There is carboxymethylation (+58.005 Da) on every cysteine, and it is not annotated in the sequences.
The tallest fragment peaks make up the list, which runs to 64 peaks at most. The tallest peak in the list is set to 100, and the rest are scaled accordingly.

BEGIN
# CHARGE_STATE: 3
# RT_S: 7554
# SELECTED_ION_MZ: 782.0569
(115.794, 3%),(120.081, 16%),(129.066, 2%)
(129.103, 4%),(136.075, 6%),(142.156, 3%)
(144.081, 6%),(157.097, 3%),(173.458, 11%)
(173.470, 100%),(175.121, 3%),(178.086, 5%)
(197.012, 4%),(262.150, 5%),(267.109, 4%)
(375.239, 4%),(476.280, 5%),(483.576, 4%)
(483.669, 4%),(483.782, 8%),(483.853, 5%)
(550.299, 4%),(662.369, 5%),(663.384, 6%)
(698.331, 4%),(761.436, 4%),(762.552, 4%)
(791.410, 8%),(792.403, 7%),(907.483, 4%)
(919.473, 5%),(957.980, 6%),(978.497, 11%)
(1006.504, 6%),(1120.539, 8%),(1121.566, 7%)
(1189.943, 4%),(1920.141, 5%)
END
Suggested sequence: EHVIAIEDAFVNSQEWTLSR 99%
Molecular formula: C104H158N28O34; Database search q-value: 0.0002; From protein: Arf-GAP with GTPase, ANK repeat and PH domain-containing protein 1 (AGAP1, Q9UPQ3); Location: 48-67; Precursor neutral mass: 2343.149 Da; Order not shown by the fragments: E1-H2, V3-A5, E7-A9, F10-V11
Fragment matches: 120.08 (imm. F), 175.12 (y1), 262.15 (y2), 267.11 (b2), 375.24 (y3), 476.28 (y4), 550.30 (b5), 662.37 (y5), 663.38 (b6), 791.41 (y6), 919.47 (y7), 978.50 (b9), 1006.50 (y8), 1120.54 (y9)

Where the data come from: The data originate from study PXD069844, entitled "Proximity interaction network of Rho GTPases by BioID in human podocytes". In terms of species, the sample is from Homo sapiens. BioID proximity labelling in immortalized human podocytes with BirA-tagged RhoA, Rac1 and Cdc42 baits. Baits cover wild-type, nucleotide-free and constitutively active forms to map interactors of each nucleotide state. Sample details: material: immortalized podocytes, streptavidin pulldown; treatment: BioID bait Rac1; genotype: nucleotide-free mutant. Enzyme: trypsin. Instrument | Orbitrap Fusion.